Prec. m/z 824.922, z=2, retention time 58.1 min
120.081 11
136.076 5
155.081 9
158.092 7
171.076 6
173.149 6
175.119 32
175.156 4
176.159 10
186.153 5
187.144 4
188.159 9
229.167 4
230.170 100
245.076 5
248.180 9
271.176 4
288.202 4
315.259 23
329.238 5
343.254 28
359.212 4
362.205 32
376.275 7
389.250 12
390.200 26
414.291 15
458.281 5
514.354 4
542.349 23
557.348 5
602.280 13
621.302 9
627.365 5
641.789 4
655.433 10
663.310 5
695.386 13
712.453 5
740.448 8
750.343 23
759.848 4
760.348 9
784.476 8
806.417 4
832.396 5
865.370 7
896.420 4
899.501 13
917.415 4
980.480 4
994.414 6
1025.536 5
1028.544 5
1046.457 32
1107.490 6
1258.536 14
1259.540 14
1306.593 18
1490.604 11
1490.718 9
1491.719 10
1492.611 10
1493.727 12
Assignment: [TMT6plex]-IAQLEDECETLR 99%
Mods: a TMT 6/10/11-plex tag on the N-terminus
Theoretical neutral mass: 1647.8341 Da
Intensity explained: 49%
From protein: Paramyosin (A0A286QYA2)
Order not shown by the fragments: C8-E9
Fragment annotation: 175.12 [y1]; 288.20 [y2]; 389.25 [y3]; 621.30 [y5]; 750.34 [y6]; 865.37 [y7]; 994.41 [y8]; 1107.49 [y9]; 1306.59 [y11]; 343.25 [b1]; 414.29 [b2]; 542.35 [b3]; 655.43 [b4]; 784.48 [b5]; 899.50 [b6]; 1028.54 [b7]; 158.09 [y1-NH3]; 271.18 [y2-NH3]; 315.26 [a1]; 514.35 [a3]; 230.17 [intact tag]

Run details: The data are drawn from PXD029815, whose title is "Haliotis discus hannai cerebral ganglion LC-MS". Sample species: Haliotis discus hannai. Sample conditions: run type: fraction series; material: cerebral ganglion; time of day: 00:00 (group D) and 12:00 (group L) mixed in TMT set. Enzyme used for proteolysis: trypsin. Acquired on LTQ FT with HCD.